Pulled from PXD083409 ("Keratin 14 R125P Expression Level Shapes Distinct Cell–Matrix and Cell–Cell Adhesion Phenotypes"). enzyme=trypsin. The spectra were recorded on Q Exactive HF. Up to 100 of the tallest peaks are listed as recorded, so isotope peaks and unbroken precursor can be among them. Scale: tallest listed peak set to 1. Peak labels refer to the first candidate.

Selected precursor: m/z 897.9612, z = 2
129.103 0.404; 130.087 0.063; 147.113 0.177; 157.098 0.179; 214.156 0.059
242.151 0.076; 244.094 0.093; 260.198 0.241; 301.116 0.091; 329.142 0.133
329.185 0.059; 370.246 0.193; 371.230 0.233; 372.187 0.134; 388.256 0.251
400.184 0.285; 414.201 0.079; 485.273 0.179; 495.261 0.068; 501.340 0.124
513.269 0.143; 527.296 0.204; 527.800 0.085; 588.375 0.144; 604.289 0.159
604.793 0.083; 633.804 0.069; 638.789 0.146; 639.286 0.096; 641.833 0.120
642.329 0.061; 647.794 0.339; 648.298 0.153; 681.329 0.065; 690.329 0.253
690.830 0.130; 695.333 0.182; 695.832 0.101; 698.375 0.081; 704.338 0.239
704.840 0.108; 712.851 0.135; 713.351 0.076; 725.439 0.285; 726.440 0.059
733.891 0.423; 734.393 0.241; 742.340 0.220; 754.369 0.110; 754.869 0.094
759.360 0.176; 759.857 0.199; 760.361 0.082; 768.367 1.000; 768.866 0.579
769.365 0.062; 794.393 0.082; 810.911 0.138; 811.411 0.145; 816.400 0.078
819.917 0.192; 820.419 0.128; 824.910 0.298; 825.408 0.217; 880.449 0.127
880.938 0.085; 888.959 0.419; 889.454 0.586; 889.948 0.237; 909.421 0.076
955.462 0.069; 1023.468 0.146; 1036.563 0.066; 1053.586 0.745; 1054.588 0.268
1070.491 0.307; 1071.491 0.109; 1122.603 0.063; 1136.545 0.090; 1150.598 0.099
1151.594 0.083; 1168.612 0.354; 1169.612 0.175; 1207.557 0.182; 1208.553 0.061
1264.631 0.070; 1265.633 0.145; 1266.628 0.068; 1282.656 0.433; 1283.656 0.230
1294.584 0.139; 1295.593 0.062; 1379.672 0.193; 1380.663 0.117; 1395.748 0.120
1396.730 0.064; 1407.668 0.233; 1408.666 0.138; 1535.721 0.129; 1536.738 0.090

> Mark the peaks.
147.11 [y1+ +K], 260.20 [y2+ +I], 388.26 [y3+ +Q], 501.34 [y4+ +I], 588.38 [y5+ +S], 725.44 [y6+ +H], 1053.59 [y9+ +GRD], 527.30 [y9++], 1168.61 [y10+ +N(+0.98)], 1282.66 [y11+ +N], 641.83 [y11++], 1395.75 [y12+ +I], 698.38 [y12++], 733.89 [y13++ +A], 819.92 [y15++ +GD], 157.10 [b2+ +GV], 400.18 [b5+ +GDA], 513.27 [b6+ +I], 742.34 [b8+ +NN(+0.98)], 955.46 [b10+ +GR], 1070.49 [b11+ +D], 1207.56 [b12+ +H], 1294.58 [b13+ +S], 647.79 [b13++], 1407.67 [b14+ +I], 704.34 [b14++], 1535.72 [b15+ +Q], 768.37 [b15++], 824.91 [b16++ +I], 130.09 [y1-NH3+], 370.25 [y3-H2O+], 371.23 [y3-NH3+], 1036.56 [y9-NH3+], 1150.60 [y10-H2O+], 1265.63 [y11-NH3+], 810.91 [y15-H2O++], 495.26 [b6-H2O+], 638.79 [b13-H2O++], 695.33 [b14-H2O++], 759.36 [b15-H2O++], 759.86 [b15-NH3++], 816.40 [b16-NH3++], 129.10 [a2+], 372.19 [a5+], 485.27 [a6+], 1379.67 [a14+], 888.96 [p-H2O++], 889.45 [p-NH3++], 214.16 [internal-IQ-CO], 242.15 [internal-IQ], 244.09 [internal-GDA], 329.19 [internal-SIQ], 414.20 [internal-DAIN], 527.80 [y9++ iso1], 639.29 [b13-H2O++ iso1], 642.33 [y11++ iso1], 648.30 [b13++ iso1], 695.83 [b14-H2O++ iso1], 704.84 [b14++ iso1], 726.44 [y6+ iso1], 734.39 [y13++ iso1], 760.36 [b15-NH3++ iso1], 768.87 [b15++ iso1], 769.37 [b15++ iso2], 811.41 [y15-H2O++ iso1], 820.42 [y15++ iso1], 825.41 [b16++ iso1], 889.95 [p-NH3++ iso1], 1054.59 [y9+ iso1], 1071.49 [b11+ iso1], 1151.59 [y10-H2O+ iso1], 1169.61 [y10+ iso1], 1208.55 [b12+ iso1], 1266.63 [y11-NH3+ iso1], 1283.66 [y11+ iso1], 1295.59 [b13+ iso1], 1380.66 [a14+ iso1], 1408.67 [b14+ iso1], 1536.74 [b15+ iso1]

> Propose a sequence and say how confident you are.
GVGDAINN(+0.98)GRDHSIQIK
Conf.: firm
Alternatives: none found

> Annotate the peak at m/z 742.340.
The peak at m/z 742.340 is b8+: the first 8 residues (GVGDAINN), charge 1+.

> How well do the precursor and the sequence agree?
With a calculated m/z of 897.9583, the error comes to +3.2 ppm.

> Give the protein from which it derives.
Laminin subunit alpha-3 (LAMA3, Q16787), residues 2669 to 2685.

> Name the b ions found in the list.
b2, b5, b6, b8, b10, b11, b12, b13, b14, b15 and b16.